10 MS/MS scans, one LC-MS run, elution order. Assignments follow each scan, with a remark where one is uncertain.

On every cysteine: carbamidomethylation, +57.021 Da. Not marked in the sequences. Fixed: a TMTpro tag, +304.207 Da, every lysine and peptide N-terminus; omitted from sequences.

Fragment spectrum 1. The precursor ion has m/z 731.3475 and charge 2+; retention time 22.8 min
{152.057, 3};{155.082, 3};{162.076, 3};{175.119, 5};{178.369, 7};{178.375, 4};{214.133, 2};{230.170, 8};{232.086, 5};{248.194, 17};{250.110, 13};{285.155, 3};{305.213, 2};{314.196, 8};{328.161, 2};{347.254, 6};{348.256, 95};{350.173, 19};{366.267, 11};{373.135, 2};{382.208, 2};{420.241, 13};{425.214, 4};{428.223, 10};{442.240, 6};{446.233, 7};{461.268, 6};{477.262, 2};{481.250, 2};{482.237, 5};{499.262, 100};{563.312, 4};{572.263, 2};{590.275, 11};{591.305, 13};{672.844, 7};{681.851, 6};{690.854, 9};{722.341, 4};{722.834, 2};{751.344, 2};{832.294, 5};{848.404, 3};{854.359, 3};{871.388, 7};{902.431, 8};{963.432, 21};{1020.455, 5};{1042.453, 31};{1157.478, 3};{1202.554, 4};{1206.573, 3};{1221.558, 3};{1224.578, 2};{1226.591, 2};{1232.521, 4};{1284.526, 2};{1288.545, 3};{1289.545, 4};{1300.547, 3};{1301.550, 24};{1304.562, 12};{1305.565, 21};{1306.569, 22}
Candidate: DGNP[+15.9949]GSDGPP[+15.9949]GR
Certainty: fair
Neutral mass: 1460.680 Da
Fragment annotation:
{152.057, 3} "none";{155.082, 3} "none";{162.076, 3} "none";{175.119, 5} "y1";{178.369, 7} "none";{178.375, 4} "none";{214.133, 2} "none";{230.170, 8} "none";{232.086, 5} "none";{248.194, 17} "none";{250.110, 13} "none";{285.155, 3} "none";{305.213, 2} "whole tag";{314.196, 8} "none";{328.161, 2} "y3-NH3";{347.254, 6} "none";{348.256, 95} "none";{350.173, 19} "none";{366.267, 11} "none";{373.135, 2} "int P[+15.9949]GSD";{382.208, 2} "none";{420.241, 13} "b1";{425.214, 4} "y4-NH3";{428.223, 10} "none";{442.240, 6} "y4";{446.233, 7} "none";{461.268, 6} "none";{477.262, 2} "b2";{481.250, 2} "none";{482.237, 5} "y5-NH3";{499.262, 100} "y5";{563.312, 4} "a3";{572.263, 2} "none";{590.275, 11} "none";{591.305, 13} "b3";{672.844, 7} "none";{681.851, 6} "none";{690.854, 9} "none";{722.341, 4} "precursor-H2O++";{722.834, 2} "precursor-NH3++";{751.344, 2} "none";{832.294, 5} "none";{848.404, 3} "b6";{854.359, 3} "y9-NH3";{871.388, 7} "y9";{902.431, 8} "none";{963.432, 21} "b7";{1020.455, 5} "b8";{1042.453, 31} "y11";{1157.478, 3} "none";{1202.554, 4} "none";{1206.573, 3} "none";{1221.558, 3} "none";{1224.578, 2} "none";{1226.591, 2} "none";{1232.521, 4} "none";{1284.526, 2} "none";{1288.545, 3} "none";{1289.545, 4} "none";{1300.547, 3} "none";{1301.550, 24} "none";{1304.562, 12} "none";{1305.565, 21} "none";{1306.569, 22} "none"

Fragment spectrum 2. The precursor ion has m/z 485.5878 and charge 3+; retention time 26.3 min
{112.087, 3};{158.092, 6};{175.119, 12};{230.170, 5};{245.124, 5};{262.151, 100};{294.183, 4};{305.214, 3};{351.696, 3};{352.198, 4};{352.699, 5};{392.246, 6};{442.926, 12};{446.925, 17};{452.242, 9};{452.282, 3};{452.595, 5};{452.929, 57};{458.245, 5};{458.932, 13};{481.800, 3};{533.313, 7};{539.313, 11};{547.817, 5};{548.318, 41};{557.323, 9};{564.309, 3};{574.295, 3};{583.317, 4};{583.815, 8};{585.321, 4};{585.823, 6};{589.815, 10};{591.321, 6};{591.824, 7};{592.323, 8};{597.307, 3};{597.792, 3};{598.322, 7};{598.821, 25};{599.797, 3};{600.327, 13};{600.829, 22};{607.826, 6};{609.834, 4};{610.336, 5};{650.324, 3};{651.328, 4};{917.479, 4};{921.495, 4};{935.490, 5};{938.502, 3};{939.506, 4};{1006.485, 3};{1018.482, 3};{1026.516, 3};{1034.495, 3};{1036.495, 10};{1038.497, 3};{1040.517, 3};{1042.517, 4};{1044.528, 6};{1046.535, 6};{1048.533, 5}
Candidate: SS[+79.9663]SKDSR
Certainty: tentative
Other possibilities: SSS[+79.9663]KDSR [speculative]
The site of the modification is ambiguous.
Neutral mass: 1453.742 Da
Fragment annotation for the leading candidate:
{112.087, 3} "imm R-NH3";{158.092, 6} "y1-NH3";{175.119, 12} "y1";{230.170, 5} "none";{245.124, 5} "y2-NH3";{262.151, 100} "y2";{294.183, 4} "none";{305.214, 3} "whole tag";{351.696, 3} "none";{352.198, 4} "none";{352.699, 5} "none";{392.246, 6} "b1";{442.926, 12} "none";{446.925, 17} "none";{452.242, 9} "none";{452.282, 3} "none";{452.595, 5} "none";{452.929, 57} "precursor-H3PO4+++";{458.245, 5} "none";{458.932, 13} "none";{481.800, 3} "none";{533.313, 7} "none";{539.313, 11} "none";{547.817, 5} "none";{548.318, 41} "b5-H3PO4++";{557.323, 9} "none";{564.309, 3} "none";{574.295, 3} "none";{583.317, 4} "none";{583.815, 8} "none";{585.321, 4} "none";{585.823, 6} "none";{589.815, 10} "none";{591.321, 6} "none";{591.824, 7} "b6-H3PO4++";{592.323, 8} "b6-H3PO4++ isotope";{597.307, 3} "b5++";{597.792, 3} "none";{598.322, 7} "none";{598.821, 25} "none";{599.797, 3} "none";{600.327, 13} "none";{600.829, 22} "none";{607.826, 6} "none";{609.834, 4} "none";{610.336, 5} "none";{650.324, 3} "none";{651.328, 4} "none";{917.479, 4} "none";{921.495, 4} "none";{935.490, 5} "none";{938.502, 3} "none";{939.506, 4} "none";{1006.485, 3} "none";{1018.482, 3} "none";{1026.516, 3} "none";{1034.495, 3} "none";{1036.495, 10} "none";{1038.497, 3} "none";{1040.517, 3} "none";{1042.517, 4} "none";{1044.528, 6} "none";{1046.535, 6} "none";{1048.533, 5} "none"

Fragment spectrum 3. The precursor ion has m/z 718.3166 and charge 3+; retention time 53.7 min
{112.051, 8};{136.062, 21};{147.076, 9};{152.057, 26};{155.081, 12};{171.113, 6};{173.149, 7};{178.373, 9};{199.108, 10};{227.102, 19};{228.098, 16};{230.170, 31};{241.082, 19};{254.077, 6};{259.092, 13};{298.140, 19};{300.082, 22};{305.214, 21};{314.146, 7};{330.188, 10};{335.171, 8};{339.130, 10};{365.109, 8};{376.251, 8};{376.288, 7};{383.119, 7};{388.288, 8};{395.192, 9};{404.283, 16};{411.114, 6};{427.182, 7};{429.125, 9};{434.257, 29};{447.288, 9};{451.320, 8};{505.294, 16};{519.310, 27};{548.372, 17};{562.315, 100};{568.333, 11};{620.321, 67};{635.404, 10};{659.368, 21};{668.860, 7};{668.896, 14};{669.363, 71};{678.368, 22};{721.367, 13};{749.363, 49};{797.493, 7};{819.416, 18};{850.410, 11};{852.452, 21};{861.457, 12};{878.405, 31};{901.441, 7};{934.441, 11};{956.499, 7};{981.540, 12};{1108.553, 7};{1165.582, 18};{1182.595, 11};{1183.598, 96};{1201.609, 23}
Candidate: AADPPAENS[+79.9663]SAPEAEQGGA
Certainty: tentative
Other possibilities: AADPPAENSS[+79.9663]APEAEQGGA [speculative]
The site of the modification is ambiguous.
Neutral mass: 2151.928 Da
Fragment annotation for the leading candidate:
{112.051, 8} "none";{136.062, 21} "none";{147.076, 9} "y2";{152.057, 26} "none";{155.081, 12} "none";{171.113, 6} "none";{173.149, 7} "none";{178.373, 9} "none";{199.108, 10} "none";{227.102, 19} "none";{228.098, 16} "none";{230.170, 31} "none";{241.082, 19} "none";{254.077, 6} "none";{259.092, 13} "none";{298.140, 19} "none";{300.082, 22} "none";{305.214, 21} "whole tag";{314.146, 7} "y4-H2O";{330.188, 10} "none";{335.171, 8} "none";{339.130, 10} "none";{365.109, 8} "none";{376.251, 8} "b1";{376.288, 7} "none";{383.119, 7} "none";{388.288, 8} "none";{395.192, 9} "none";{404.283, 16} "none";{411.114, 6} "none";{427.182, 7} "none";{429.125, 9} "none";{434.257, 29} "none";{447.288, 9} "b2";{451.320, 8} "none";{505.294, 16} "none";{519.310, 27} "none";{548.372, 17} "none";{562.315, 100} "b3";{568.333, 11} "none";{620.321, 67} "none";{635.404, 10} "none";{659.368, 21} "b4";{668.860, 7} "none";{668.896, 14} "none";{669.363, 71} "none";{678.368, 22} "none";{721.367, 13} "none";{749.363, 49} "none";{797.493, 7} "none";{819.416, 18} "none";{850.410, 11} "none";{852.452, 21} "none";{861.457, 12} "none";{878.405, 31} "none";{901.441, 7} "none";{934.441, 11} "none";{956.499, 7} "b7";{981.540, 12} "none";{1108.553, 7} "none";{1165.582, 18} "none";{1182.595, 11} "none";{1183.598, 96} "none";{1201.609, 23} "none"

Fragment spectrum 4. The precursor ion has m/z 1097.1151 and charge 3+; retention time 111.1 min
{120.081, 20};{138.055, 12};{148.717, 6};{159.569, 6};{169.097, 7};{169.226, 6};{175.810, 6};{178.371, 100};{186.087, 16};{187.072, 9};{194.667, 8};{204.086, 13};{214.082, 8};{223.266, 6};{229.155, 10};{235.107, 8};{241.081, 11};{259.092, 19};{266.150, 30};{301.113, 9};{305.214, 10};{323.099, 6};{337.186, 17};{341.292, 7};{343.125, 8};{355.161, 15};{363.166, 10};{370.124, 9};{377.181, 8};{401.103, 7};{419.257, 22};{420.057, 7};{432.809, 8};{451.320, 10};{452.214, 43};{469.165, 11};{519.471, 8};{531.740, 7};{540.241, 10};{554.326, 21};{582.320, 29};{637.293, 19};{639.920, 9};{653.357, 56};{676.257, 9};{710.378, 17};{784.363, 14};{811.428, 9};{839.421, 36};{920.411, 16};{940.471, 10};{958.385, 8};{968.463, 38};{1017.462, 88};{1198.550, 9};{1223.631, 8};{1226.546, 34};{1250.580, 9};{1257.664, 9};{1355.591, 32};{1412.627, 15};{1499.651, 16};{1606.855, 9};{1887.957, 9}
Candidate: NYAGEEEEEGSGS[+79.9663]SEGFEPPAADGQFSGA
Certainty: tentative
Other possibilities: NYAGEEEEEGSGSS[+79.9663]EGFEPPAADGQFSGA [tentative]
The site of the modification is ambiguous.
Neutral mass: 3288.323 Da
Fragment annotation for the leading candidate:
{120.081, 20} "imm F";{138.055, 12} "none";{148.717, 6} "none";{159.569, 6} "none";{169.097, 7} "int PA";{169.226, 6} "none";{175.810, 6} "none";{178.371, 100} "none";{186.087, 16} "int GQ";{187.072, 9} "int GE";{194.667, 8} "none";{204.086, 13} "none";{214.082, 8} "none";{223.266, 6} "none";{229.155, 10} "none";{235.107, 8} "int YA";{241.081, 11} "int EE-H2O";{259.092, 19} "int EE";{266.150, 30} "int PPA";{301.113, 9} "int DGQ";{305.214, 10} "whole tag";{323.099, 6} "none";{337.186, 17} "int PPAA";{341.292, 7} "none";{343.125, 8} "none";{355.161, 15} "int PAAD";{363.166, 10} "y4-H2O";{370.124, 9} "none";{377.181, 8} "none";{401.103, 7} "none";{419.257, 22} "b1";{420.057, 7} "none";{432.809, 8} "none";{451.320, 10} "none";{452.214, 43} "int PPAAD";{469.165, 11} "none";{519.471, 8} "none";{531.740, 7} "none";{540.241, 10} "int PAADGQ";{554.326, 21} "a2";{582.320, 29} "b2";{637.293, 19} "none";{639.920, 9} "none";{653.357, 56} "b3";{676.257, 9} "none";{710.378, 17} "b4";{784.363, 14} "none";{811.428, 9} "a5";{839.421, 36} "b5";{920.411, 16} "y10";{940.471, 10} "a6";{958.385, 8} "none";{968.463, 38} "b6";{1017.462, 88} "y11";{1198.550, 9} "a8";{1223.631, 8} "none";{1226.546, 34} "b8";{1250.580, 9} "none";{1257.664, 9} "none";{1355.591, 32} "b9";{1412.627, 15} "none";{1499.651, 16} "b11";{1606.855, 9} "none";{1887.957, 9} "none"

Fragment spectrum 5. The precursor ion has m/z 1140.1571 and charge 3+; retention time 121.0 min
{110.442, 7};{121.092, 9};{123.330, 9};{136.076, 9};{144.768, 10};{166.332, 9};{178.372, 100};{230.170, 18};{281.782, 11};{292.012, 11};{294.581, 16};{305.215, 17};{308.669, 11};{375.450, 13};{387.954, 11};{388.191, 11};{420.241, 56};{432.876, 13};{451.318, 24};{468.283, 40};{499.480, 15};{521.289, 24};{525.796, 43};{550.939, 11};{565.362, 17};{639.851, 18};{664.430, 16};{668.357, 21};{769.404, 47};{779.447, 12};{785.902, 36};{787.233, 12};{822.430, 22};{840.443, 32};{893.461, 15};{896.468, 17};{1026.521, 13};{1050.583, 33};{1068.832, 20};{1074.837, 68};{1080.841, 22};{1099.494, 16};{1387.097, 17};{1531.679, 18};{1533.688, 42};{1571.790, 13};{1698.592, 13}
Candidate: N[+0.9840]T[+79.9663]FT[+79.9663]AWSEEDSDYEIDDRDVNK
Certainty: good
Formula: C128[13C]14H212N30[15N]4O59P2
Calculated monoisotopic mass: 3417.4460 Da
Matched intensity: 30%
Bond coverage: 8 of 21
Neutral mass: 3417.449 Da
Fragment annotation:
{110.442, 7} "none";{121.092, 9} "none";{123.330, 9} "none";{136.076, 9} "imm Y";{144.768, 10} "none";{166.332, 9} "none";{178.372, 100} "none";{230.170, 18} "none";{281.782, 11} "none";{292.012, 11} "none";{294.581, 16} "none";{305.215, 17} "whole tag";{308.669, 11} "none";{375.450, 13} "none";{387.954, 11} "none";{388.191, 11} "none";{420.241, 56} "b1";{432.876, 13} "none";{451.318, 24} "y1";{468.283, 40} "y5++";{499.480, 15} "none";{521.289, 24} "none";{525.796, 43} "y6++";{550.939, 11} "none";{565.362, 17} "y2";{639.851, 18} "y8++";{664.430, 16} "y3";{668.357, 21} "none";{769.404, 47} "none";{779.447, 12} "none";{785.902, 36} "y10++";{787.233, 12} "none";{822.430, 22} "none";{840.443, 32} "none";{893.461, 15} "none";{896.468, 17} "none";{1026.521, 13} "none";{1050.583, 33} "y6";{1068.832, 20} "none";{1074.837, 68} "none";{1080.841, 22} "none";{1099.494, 16} "none";{1387.097, 17} "none";{1531.679, 18} "none";{1533.688, 42} "none";{1571.790, 13} "none";{1698.592, 13} "none"

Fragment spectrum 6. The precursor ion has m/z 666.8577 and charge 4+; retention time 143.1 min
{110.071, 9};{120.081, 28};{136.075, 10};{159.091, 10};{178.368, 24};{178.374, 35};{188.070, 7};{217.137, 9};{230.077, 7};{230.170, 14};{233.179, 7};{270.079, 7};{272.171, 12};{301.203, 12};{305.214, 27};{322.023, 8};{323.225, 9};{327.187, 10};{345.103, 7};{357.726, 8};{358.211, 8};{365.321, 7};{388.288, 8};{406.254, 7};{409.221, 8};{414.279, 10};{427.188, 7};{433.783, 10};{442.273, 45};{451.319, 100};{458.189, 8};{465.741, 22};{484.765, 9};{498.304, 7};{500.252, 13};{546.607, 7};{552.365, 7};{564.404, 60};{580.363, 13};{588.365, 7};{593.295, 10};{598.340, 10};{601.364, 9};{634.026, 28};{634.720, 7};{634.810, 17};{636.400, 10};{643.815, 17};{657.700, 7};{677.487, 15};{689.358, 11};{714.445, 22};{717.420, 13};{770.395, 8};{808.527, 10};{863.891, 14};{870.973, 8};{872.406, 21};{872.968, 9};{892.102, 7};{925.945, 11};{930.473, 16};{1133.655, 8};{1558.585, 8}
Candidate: HPNYNS[-18.0106]WTLDNDIMLIK
Certainty: good
Formula: C109[13C]14H188N26[15N]4O33S
Calculated monoisotopic mass: 2663.4027 Da
Matched intensity: 51%
Bond coverage: 11 of 16
Neutral mass: 2663.402 Da
Fragment annotation:
{110.071, 9} "imm H";{120.081, 28} "none";{136.075, 10} "imm Y";{159.091, 10} "imm W";{178.368, 24} "none";{178.374, 35} "none";{188.070, 7} "none";{217.137, 9} "none";{230.077, 7} "int DN";{230.170, 14} "none";{233.179, 7} "none";{270.079, 7} "none";{272.171, 12} "none";{301.203, 12} "none";{305.214, 27} "whole tag";{322.023, 8} "none";{323.225, 9} "none";{327.187, 10} "b3++";{345.103, 7} "int DND";{357.726, 8} "none";{358.211, 8} "none";{365.321, 7} "none";{388.288, 8} "none";{406.254, 7} "none";{409.221, 8} "none";{414.279, 10} "a1";{427.188, 7} "none";{433.783, 10} "none";{442.273, 45} "b1";{451.319, 100} "y1";{458.189, 8} "int LDND";{465.741, 22} "b5++";{484.765, 9} "none";{498.304, 7} "none";{500.252, 13} "b6++";{546.607, 7} "none";{552.365, 7} "none";{564.404, 60} "y2";{580.363, 13} "none";{588.365, 7} "none";{593.295, 10} "b7++";{598.340, 10} "none";{601.364, 9} "none";{634.026, 28} "none";{634.720, 7} "none";{634.810, 17} "b8-H2O++";{636.400, 10} "none";{643.815, 17} "b8++";{657.700, 7} "none";{677.487, 15} "y3";{689.358, 11} "none";{714.445, 22} "none";{717.420, 13} "none";{770.395, 8} "none";{808.527, 10} "y4";{863.891, 14} "b12-NH3++";{870.973, 8} "none";{872.406, 21} "b12++";{872.968, 9} "none";{892.102, 7} "none";{925.945, 11} "none";{930.473, 16} "b5";{1133.655, 8} "y7-NH3";{1558.585, 8} "none"

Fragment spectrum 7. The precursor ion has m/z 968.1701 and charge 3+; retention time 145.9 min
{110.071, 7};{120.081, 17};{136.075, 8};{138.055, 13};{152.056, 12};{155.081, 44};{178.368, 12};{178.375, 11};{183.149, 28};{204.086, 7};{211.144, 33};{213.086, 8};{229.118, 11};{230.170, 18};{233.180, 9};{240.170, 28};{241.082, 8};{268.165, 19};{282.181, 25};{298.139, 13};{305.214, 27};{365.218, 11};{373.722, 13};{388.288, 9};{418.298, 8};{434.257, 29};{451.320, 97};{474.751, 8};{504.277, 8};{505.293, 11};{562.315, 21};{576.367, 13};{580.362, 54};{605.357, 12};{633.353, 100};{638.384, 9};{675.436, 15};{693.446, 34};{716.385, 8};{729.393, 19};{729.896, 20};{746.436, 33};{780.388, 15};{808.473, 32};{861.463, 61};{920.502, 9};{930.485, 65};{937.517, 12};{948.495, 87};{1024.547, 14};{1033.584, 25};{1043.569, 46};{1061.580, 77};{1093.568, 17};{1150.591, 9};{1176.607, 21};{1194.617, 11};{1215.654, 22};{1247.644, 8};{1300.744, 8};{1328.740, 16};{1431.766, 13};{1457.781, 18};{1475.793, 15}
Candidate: EAGALDSLPGIPLATS[+79.9663]SEDLEK selected as M+1
Certainty: good
Other possibilities: EAGALDSLPGIPLAT[+79.9663]SSEDLEK selected as M+1 [speculative]
The site of the modification is ambiguous.
Formula: C111[13C]14H208N25[15N]4O46P
Calculated monoisotopic mass: 2900.4917 Da
Matched intensity: 75%
Bond coverage: 16 of 21
Neutral mass: 2901.488 Da (M+1 peak)
Fragment annotation for the leading candidate:
{110.071, 7} "none";{120.081, 17} "none";{136.075, 8} "none";{138.055, 13} "none";{152.056, 12} "none";{155.081, 44} "int PG";{178.368, 12} "none";{178.375, 11} "none";{183.149, 28} "int LP-CO";{204.086, 7} "none";{211.144, 33} "int LP";{213.086, 8} "none";{229.118, 11} "int LD";{230.170, 18} "none";{233.180, 9} "none";{240.170, 28} "none";{241.082, 8} "none";{268.165, 19} "int LPG";{282.181, 25} "int PLA";{298.139, 13} "none";{305.214, 27} "whole tag";{365.218, 11} "int PGIP";{373.722, 13} "none";{388.288, 9} "none";{418.298, 8} "none";{434.257, 29} "b1";{451.320, 97} "y1";{474.751, 8} "none";{504.277, 8} "none";{505.293, 11} "b2";{562.315, 21} "b3";{576.367, 13} "none";{580.362, 54} "y2";{605.357, 12} "a4";{633.353, 100} "b4";{638.384, 9} "none";{675.436, 15} "y3-H2O";{693.446, 34} "y3";{716.385, 8} "none";{729.393, 19} "none";{729.896, 20} "none";{746.436, 33} "b5";{780.388, 15} "none";{808.473, 32} "y4";{861.463, 61} "b6";{920.502, 9} "a7";{930.485, 65} "b7-H2O";{937.517, 12} "y5";{948.495, 87} "b7";{1024.547, 14} "y6";{1033.584, 25} "a8";{1043.569, 46} "b8-H2O";{1061.580, 77} "b8";{1093.568, 17} "y7-H3PO4";{1150.591, 9} "none";{1176.607, 21} "none";{1194.617, 11} "y8-H3PO4";{1215.654, 22} "b10";{1247.644, 8} "none";{1300.744, 8} "a11";{1328.740, 16} "b11";{1431.766, 13} "none";{1457.781, 18} "none";{1475.793, 15} "y11-H3PO4"

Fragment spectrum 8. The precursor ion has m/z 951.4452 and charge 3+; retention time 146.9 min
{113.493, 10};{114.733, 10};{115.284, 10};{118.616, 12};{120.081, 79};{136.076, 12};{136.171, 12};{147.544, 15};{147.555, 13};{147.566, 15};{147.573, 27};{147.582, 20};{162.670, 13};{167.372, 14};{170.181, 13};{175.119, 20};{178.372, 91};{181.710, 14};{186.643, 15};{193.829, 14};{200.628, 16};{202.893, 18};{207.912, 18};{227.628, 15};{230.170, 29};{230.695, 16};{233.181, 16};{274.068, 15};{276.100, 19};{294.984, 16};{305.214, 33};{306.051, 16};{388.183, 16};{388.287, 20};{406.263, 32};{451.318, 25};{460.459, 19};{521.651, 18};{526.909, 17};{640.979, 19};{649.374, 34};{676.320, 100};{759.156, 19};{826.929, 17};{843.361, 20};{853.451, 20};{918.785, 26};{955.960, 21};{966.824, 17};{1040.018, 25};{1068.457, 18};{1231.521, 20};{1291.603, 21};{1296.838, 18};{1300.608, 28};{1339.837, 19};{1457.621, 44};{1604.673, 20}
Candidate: TEKNS[+79.9663]FPEYNYDWWER
Certainty: good
Formula: C116[13C]14H181N26[15N]4O40P
Calculated monoisotopic mass: 2851.3140 Da
Matched intensity: 35%
Bond coverage: 7 of 15
Neutral mass: 2851.314 Da
Peptide ends: one end was not made by the enzyme
Fragment annotation:
{113.493, 10} "none";{114.733, 10} "none";{115.284, 10} "none";{118.616, 12} "none";{120.081, 79} "imm F";{136.076, 12} "imm Y";{136.171, 12} "none";{147.544, 15} "none";{147.555, 13} "none";{147.566, 15} "none";{147.573, 27} "none";{147.582, 20} "none";{162.670, 13} "none";{167.372, 14} "none";{170.181, 13} "none";{175.119, 20} "y1";{178.372, 91} "none";{181.710, 14} "none";{186.643, 15} "none";{193.829, 14} "none";{200.628, 16} "none";{202.893, 18} "none";{207.912, 18} "none";{227.628, 15} "none";{230.170, 29} "none";{230.695, 16} "none";{233.181, 16} "none";{274.068, 15} "none";{276.100, 19} "none";{294.984, 16} "none";{305.214, 33} "whole tag";{306.051, 16} "none";{388.183, 16} "none";{388.287, 20} "none";{406.263, 32} "b1";{451.318, 25} "none";{460.459, 19} "none";{521.651, 18} "none";{526.909, 17} "none";{640.979, 19} "none";{649.374, 34} "b6-H3PO4++";{676.320, 100} "y4";{759.156, 19} "none";{826.929, 17} "none";{843.361, 20} "none";{853.451, 20} "none";{918.785, 26} "precursor-H3PO4+++";{955.960, 21} "none";{966.824, 17} "none";{1040.018, 25} "b12-H3PO4++";{1068.457, 18} "y7";{1231.521, 20} "y8";{1291.603, 21} "none";{1296.838, 18} "none";{1300.608, 28} "none";{1339.837, 19} "none";{1457.621, 44} "y10";{1604.673, 20} "y11"

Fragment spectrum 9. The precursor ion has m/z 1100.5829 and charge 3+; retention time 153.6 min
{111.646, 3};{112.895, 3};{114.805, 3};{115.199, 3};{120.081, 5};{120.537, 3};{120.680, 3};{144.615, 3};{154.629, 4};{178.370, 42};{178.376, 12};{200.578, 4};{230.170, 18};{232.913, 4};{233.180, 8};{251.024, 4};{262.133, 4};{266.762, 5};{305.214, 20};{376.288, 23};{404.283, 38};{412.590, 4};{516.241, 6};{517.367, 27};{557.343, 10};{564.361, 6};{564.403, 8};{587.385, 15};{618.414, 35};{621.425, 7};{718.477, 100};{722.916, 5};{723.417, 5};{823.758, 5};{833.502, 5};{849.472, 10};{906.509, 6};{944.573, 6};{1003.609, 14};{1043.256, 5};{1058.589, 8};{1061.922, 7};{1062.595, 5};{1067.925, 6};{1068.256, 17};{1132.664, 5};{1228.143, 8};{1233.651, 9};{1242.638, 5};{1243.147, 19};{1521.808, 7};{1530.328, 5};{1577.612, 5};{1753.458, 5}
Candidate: VLTPTQVMNRPSS[+79.9663]ISWDGLDPGKL
Certainty: tentative
Other possibilities: VLTPTQVMNRPS[+79.9663]SISWDGLDPGKL [speculative]; VLTPTQVMNRPSSIS[+79.9663]WDGLDPGKL [speculative]
The site of the modification is ambiguous.
Neutral mass: 3298.727 Da
Fragment annotation for the leading candidate:
{111.646, 3} "none";{112.895, 3} "none";{114.805, 3} "none";{115.199, 3} "none";{120.081, 5} "none";{120.537, 3} "none";{120.680, 3} "none";{144.615, 3} "none";{154.629, 4} "none";{178.370, 42} "none";{178.376, 12} "none";{200.578, 4} "none";{230.170, 18} "none";{232.913, 4} "none";{233.180, 8} "none";{251.024, 4} "none";{262.133, 4} "none";{266.762, 5} "none";{305.214, 20} "whole tag";{376.288, 23} "a1";{404.283, 38} "b1";{412.590, 4} "none";{516.241, 6} "none";{517.367, 27} "b2";{557.343, 10} "none";{564.361, 6} "none";{564.403, 8} "y2";{587.385, 15} "int PGK";{618.414, 35} "b3";{621.425, 7} "y3";{718.477, 100} "y4";{722.916, 5} "b10++";{723.417, 5} "b10++ isotope";{823.758, 5} "none";{833.502, 5} "y5";{849.472, 10} "b13-H3PO4++";{906.509, 6} "none";{944.573, 6} "b6";{1003.609, 14} "y7";{1043.256, 5} "none";{1058.589, 8} "none";{1061.922, 7} "none";{1062.595, 5} "none";{1067.925, 6} "precursor-H3PO4+++";{1068.256, 17} "precursor-H3PO4+++ isotope";{1132.664, 5} "none";{1228.143, 8} "none";{1233.651, 9} "none";{1242.638, 5} "none";{1243.147, 19} "none";{1521.808, 7} "none";{1530.328, 5} "none";{1577.612, 5} "none";{1753.458, 5} "none"

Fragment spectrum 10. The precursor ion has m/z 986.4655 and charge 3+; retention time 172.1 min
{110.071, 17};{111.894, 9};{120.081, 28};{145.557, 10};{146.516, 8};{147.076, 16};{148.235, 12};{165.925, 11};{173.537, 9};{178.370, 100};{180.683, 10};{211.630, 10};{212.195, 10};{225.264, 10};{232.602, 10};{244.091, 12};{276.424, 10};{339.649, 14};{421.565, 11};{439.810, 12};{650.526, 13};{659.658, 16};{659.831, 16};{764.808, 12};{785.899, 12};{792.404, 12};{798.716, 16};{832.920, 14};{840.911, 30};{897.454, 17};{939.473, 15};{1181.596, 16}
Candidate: DSLGDFIEHYAQLGPSS[+79.9663]PEQLAAGA
Certainty: fair
Other possibilities: DSLGDFIEHYAQLGPS[+79.9663]SPEQLAAGA [speculative]
The site of the modification is ambiguous.
Neutral mass: 2956.375 Da
Fragment annotation for the leading candidate:
{110.071, 17} "imm H";{111.894, 9} "none";{120.081, 28} "imm F";{145.557, 10} "none";{146.516, 8} "none";{147.076, 16} "y2";{148.235, 12} "none";{165.925, 11} "none";{173.537, 9} "none";{178.370, 100} "none";{180.683, 10} "none";{211.630, 10} "none";{212.195, 10} "none";{225.264, 10} "none";{232.602, 10} "none";{244.091, 12} "none";{276.424, 10} "none";{339.649, 14} "none";{421.565, 11} "none";{439.810, 12} "none";{650.526, 13} "none";{659.658, 16} "none";{659.831, 16} "b9++";{764.808, 12} "none";{785.899, 12} "none";{792.404, 12} "b5";{798.716, 16} "none";{832.920, 14} "none";{840.911, 30} "b12++";{897.454, 17} "b13++";{939.473, 15} "b6";{1181.596, 16} "b8"

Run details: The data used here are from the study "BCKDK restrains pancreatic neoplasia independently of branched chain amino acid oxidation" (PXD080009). The sample originates from Mus musculus. The sample: material: pancreas tissue; extract: phosphopeptide enrichment (Fe-NTA). Proteins were proteolysed with trypsin. The fragmentation method was HCD, and the measurements were made on Orbitrap Fusion Lumos.